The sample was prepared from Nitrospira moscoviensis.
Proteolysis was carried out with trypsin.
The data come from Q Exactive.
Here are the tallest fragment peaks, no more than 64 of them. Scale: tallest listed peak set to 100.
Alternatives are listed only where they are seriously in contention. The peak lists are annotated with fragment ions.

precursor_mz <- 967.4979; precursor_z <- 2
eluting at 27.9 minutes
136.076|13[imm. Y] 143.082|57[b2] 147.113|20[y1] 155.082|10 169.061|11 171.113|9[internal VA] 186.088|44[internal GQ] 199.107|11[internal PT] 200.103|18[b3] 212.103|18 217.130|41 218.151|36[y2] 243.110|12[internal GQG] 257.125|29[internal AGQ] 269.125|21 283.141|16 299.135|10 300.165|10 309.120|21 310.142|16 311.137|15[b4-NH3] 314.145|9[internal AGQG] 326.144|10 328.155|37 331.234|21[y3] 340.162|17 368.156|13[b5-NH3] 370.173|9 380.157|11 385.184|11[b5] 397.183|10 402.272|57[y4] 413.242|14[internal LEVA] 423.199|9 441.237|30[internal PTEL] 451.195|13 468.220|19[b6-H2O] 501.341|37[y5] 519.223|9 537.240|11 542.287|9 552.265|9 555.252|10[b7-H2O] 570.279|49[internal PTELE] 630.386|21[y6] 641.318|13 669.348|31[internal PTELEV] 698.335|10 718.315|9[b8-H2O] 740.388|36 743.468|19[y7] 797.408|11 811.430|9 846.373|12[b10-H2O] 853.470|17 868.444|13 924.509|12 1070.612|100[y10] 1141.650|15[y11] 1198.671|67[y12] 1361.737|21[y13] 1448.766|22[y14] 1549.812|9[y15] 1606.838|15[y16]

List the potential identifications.
AAGQGTSYGAPTELEVALAK [0.99]

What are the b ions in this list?
b2, b3 and b5.

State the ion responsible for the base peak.
You are looking at y10 at m/z 1070.612, which corresponds to the last 10 residues (PTELEVALAK), charge 1+.

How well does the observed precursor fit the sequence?
The error is +1.0 ppm, given a calculated m/z of 967.4969.